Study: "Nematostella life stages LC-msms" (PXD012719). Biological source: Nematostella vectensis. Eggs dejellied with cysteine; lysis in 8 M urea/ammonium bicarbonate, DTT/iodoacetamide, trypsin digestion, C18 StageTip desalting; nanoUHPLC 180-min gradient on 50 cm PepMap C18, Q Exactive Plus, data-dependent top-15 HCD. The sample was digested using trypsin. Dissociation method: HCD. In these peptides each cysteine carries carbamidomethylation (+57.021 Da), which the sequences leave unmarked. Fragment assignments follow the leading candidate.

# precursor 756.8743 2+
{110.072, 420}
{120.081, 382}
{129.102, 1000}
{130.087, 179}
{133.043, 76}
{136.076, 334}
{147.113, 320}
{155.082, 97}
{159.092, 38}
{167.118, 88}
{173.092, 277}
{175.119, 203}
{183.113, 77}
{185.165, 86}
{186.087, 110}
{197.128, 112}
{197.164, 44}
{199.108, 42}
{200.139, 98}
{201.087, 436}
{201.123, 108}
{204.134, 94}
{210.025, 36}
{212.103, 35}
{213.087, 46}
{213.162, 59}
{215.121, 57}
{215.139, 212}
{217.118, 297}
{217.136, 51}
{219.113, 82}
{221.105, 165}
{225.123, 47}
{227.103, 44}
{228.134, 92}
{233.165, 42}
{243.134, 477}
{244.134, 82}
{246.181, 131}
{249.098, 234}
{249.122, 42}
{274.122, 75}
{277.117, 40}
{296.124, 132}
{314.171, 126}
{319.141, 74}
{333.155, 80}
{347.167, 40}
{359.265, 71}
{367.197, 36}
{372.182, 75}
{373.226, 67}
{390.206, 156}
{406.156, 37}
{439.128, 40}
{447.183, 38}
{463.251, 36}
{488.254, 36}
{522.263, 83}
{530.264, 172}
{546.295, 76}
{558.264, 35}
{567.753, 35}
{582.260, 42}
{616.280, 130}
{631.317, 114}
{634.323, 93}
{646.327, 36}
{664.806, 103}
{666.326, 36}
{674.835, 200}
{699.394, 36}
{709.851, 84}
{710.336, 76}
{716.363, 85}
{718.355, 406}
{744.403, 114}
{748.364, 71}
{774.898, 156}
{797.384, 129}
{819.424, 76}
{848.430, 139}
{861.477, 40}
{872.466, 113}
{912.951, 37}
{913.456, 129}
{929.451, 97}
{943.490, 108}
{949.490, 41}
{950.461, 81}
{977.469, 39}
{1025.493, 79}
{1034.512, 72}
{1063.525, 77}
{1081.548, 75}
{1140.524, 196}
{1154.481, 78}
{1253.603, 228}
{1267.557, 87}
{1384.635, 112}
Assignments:
| m/z | ion |
|---|---|
| 147.113 | y1 +K |
| 246.181 | y2 +V |
| 359.265 | y3 +L |
| 634.323 | y5 +CD |
| 797.384 | y6 +Y |
| 1025.493 | y8 +EV |
| 1140.524 | y9 +D |
| 1253.603 | y10 +I |
| 1384.635 | y11 +M |
| 373.226 | b3 +KMI |
| 488.254 | b4 +D |
| 716.363 | b6 +EV |
| 1154.481 | b9 +YCD |
| 1267.557 | b10 +L |
| 129.102 | y1-H2O |
| 130.087 | y1-NH3 |
| 748.364 | precursor-NH3^2+ |
| 133.043 | immonium C(cam) |
| 136.076 | immonium Y |
Interpretation: KMIDEVYCDLVK (confidence 0.99)
PTMs: only the fixed ones; Calculated mass: 1511.7364 Da; Mass error: -1.5 ppm; Intensity explained: 28%; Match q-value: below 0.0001; From protein: Uncharacterized protein (NEMVEDRAFT_v1g171362, A7SJR5); Species: Nematostella vectensis; Measured neutral mass: 1511.734 Da; Order not shown by the fragments: E5-V6, C8-D9